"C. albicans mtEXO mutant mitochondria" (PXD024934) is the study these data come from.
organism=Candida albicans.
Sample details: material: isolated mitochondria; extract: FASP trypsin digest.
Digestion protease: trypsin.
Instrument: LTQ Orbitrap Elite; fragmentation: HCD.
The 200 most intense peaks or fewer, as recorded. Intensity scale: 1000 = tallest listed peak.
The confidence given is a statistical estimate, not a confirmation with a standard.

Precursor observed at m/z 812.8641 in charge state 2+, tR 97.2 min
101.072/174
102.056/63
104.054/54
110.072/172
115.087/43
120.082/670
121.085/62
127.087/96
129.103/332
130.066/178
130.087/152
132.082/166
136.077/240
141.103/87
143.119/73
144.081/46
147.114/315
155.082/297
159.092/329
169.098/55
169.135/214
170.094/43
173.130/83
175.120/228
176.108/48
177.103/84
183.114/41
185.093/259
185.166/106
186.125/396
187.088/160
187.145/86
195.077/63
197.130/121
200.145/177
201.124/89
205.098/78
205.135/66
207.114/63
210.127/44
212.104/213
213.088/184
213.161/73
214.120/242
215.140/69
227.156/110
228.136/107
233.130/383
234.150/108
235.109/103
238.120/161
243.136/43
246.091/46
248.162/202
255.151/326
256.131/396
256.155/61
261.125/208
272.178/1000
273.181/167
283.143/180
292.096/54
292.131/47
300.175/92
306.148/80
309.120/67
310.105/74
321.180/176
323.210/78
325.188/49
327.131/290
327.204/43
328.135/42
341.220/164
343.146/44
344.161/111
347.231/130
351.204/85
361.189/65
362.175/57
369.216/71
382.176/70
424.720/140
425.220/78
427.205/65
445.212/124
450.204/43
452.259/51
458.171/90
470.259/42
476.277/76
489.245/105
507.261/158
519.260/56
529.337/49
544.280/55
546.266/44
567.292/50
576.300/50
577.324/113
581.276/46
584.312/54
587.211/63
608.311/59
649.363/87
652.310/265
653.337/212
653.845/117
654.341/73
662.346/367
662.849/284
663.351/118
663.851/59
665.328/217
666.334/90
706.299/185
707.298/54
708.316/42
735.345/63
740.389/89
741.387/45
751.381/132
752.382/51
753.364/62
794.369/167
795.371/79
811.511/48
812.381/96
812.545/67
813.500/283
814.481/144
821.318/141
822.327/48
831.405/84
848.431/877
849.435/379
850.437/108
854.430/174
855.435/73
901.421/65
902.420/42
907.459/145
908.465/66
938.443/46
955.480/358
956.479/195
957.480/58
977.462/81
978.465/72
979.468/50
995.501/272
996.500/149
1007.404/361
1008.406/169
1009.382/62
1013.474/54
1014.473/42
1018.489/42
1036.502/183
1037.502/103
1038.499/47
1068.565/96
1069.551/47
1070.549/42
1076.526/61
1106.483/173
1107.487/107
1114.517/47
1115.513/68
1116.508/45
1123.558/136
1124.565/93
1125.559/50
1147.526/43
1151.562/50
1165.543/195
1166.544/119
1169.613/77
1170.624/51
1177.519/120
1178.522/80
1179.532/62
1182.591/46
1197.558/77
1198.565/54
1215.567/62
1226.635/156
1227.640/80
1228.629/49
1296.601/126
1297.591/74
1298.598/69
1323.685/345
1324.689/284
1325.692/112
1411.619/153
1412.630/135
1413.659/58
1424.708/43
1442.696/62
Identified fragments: y1 +R 175.12, y4 +GQE 489.25, y5 +G 546.27, y6 +C[Carbamidomethyl] 706.30, y7 +D 821.32, y8 +W 1007.40, y9 +V 1106.48, y10 +A 1177.52, y12 +SF 1411.62, b2 +NV 214.12, b5 +SFA 519.26, b3-H2O 283.14, b8-H2O 901.42, a2 186.13, Imm-Q 101.07, Imm-E 102.06, Imm-F 120.08, Imm-W 159.09, Imm-F isotope 121.09, y6 isotope 707.30, y7 isotope 822.33, b8-H2O isotope 902.42, y8 isotope 1008.41, y9 isotope 1107.49, y10 isotope 1178.52, y10 2nd isotope 1179.53, y12 isotope 1412.63
Interpretation: NVSFAVWDC[Carbamidomethyl]GGQER, 0.98
PTMs: carbamidomethylation on C9
Elemental formula: C69H101N21O23S
Mass error: +2.2 ppm
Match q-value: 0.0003
Organism: Candida albicans
Measured neutral mass: 1623.714 Da
Another precursor seems to contribute: WIPGTITNYTEVTK, 2+, precursor 811.93. Ions: y1 147.11, y2 248.16, b2 300.18, y3 347.23, y4 476.28, y5 577.32, y6 740.39, y7 854.43, y8 955.48, y9 1068.57, y10 1169.61, y11 1226.64, y12 1323.69